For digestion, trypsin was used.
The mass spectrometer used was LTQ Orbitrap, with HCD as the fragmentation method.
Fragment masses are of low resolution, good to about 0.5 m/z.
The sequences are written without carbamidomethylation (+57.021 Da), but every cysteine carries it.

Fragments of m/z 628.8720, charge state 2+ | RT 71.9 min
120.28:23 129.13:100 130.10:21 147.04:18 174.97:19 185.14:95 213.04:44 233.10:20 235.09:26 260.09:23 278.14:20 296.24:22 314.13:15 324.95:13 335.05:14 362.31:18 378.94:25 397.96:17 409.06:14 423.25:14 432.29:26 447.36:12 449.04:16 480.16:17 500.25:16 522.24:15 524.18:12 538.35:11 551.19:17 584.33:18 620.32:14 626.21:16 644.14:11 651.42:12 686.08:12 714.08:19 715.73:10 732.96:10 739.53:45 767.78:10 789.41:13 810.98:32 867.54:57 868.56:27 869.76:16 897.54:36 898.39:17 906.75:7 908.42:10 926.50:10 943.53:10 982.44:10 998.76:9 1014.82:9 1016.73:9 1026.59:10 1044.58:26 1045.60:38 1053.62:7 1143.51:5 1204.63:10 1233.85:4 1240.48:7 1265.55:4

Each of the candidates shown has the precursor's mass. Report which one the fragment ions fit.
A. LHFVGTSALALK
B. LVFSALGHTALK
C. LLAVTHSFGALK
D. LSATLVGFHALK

The peptide is LVFSALGHTALK (B).

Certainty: 99%
Interpreted peaks:
immonium F 120.28
y1-H2O 129.13
y1 147.04
a2 185.14
b2 213.04
y2 260.09
y3-NH3 or y6²⁺ 314.13
y4 432.29
b4 447.36
b5-H2O 500.25
y6 626.21
y7 739.53
y9 897.54
y9+i 898.39
b9-H2O 908.42
b9 926.50
y10-H2O 1026.59
y10 1044.58
y11 1143.51